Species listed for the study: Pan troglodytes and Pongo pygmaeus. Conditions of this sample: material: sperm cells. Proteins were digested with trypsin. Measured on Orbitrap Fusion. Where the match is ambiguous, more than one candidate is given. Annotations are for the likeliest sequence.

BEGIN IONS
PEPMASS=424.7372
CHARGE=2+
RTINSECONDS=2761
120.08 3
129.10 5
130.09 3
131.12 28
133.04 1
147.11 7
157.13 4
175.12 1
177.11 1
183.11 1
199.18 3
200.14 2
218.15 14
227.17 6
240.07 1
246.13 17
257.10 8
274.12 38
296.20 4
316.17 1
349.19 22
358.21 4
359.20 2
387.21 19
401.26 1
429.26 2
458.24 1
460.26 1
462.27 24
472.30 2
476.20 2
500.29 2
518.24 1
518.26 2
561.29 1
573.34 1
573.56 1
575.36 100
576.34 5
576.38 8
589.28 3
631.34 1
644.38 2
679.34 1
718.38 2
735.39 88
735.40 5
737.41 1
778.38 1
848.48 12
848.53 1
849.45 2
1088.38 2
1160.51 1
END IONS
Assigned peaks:
m/z 147.11: y1 +K
m/z 218.15: y2 +A
m/z 349.19: y3 +M
m/z 462.27: y4 +I
m/z 575.36: y5 +L
m/z 735.39: y6 +C(+57.02)
m/z 274.12: b2 +LC(+57.02)
m/z 387.21: b3 +L
m/z 500.29: b4 +I
m/z 129.10: y1-18
m/z 130.09: y1-17
m/z 200.14: y2-18
m/z 246.13: a2
m/z 472.30: a4
m/z 848.48: prec
m/z 227.17: internal LI
m/z 316.17: internal IMA
m/z 133.04: C(cam) immonium
Proposed sequence: LC(+57.02)LIMAK, 99%
Modifications: carbamidomethylation on C2
Molecular formula: C37H69N9O9S2
Calculated monoisotopic mass: 847.4660 Da
Mass error: -7.2 ppm
Intensity explained: 76%
Cleavages seen: 6 of 6
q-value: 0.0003
Observed mass: 847.460 Da